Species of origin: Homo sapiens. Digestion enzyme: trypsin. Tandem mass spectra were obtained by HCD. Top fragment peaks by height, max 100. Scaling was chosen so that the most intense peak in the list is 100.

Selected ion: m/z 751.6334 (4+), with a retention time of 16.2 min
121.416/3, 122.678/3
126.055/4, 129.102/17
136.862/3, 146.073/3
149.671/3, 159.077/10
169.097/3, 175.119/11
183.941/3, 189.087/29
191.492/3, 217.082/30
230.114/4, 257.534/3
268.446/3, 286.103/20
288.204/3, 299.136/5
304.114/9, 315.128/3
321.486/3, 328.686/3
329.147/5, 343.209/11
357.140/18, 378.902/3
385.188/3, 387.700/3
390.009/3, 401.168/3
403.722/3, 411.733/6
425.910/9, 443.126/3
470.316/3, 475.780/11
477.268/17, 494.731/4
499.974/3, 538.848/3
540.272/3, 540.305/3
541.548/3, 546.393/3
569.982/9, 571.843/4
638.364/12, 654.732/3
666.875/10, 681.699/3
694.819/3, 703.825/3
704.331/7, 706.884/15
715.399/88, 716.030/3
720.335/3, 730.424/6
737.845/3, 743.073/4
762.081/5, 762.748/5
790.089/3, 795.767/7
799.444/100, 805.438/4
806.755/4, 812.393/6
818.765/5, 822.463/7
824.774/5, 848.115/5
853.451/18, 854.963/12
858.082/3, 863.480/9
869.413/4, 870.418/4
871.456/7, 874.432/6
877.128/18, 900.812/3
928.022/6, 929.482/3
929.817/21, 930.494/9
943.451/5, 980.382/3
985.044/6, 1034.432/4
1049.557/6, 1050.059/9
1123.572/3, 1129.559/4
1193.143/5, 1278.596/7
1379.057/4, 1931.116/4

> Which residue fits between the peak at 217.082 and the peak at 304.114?
A gap of 87.032 fits serine (S), residue mass 87.032.

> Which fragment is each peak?
799.444 -> y15²⁺, 715.399 -> y13²⁺, 217.082 -> b2, 189.087 -> a2, 929.817 -> y27³⁺, 286.103 -> b3-H2O, 853.451 -> y24³⁺, 877.128 -> y25³⁺, 357.140 -> b4-H2O, 477.268 -> y13³⁺, 706.884 -> y13-NH3²⁺, 854.963 -> y16-NH3²⁺, 638.364 -> y11²⁺, 475.780 -> y8²⁺, 175.119 -> y1, 343.209 -> y3, 159.077 -> internal-SA, 666.875 -> y12²⁺, 863.480 -> y16²⁺, 1050.059 -> y19²⁺ 13C, 304.114 -> b3, 425.910 -> y11³⁺, 1278.596 -> b13, 822.463 -> y7, 411.733 -> y7²⁺, 985.044 -> y18²⁺, 1049.557 -> y19²⁺, 230.114 -> internal-SAA, 805.438 -> y7-NH3, 703.825 -> b14²⁺, 694.819 -> b14-H2O²⁺, 900.812 -> y26³⁺, 540.305 -> y9²⁺, 169.097 -> internal-PA

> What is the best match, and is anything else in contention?
- SESAASSTGKEDKQPAPGPVEKPPREPAR	99%

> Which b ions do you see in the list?
b2, b3, b13 and b14.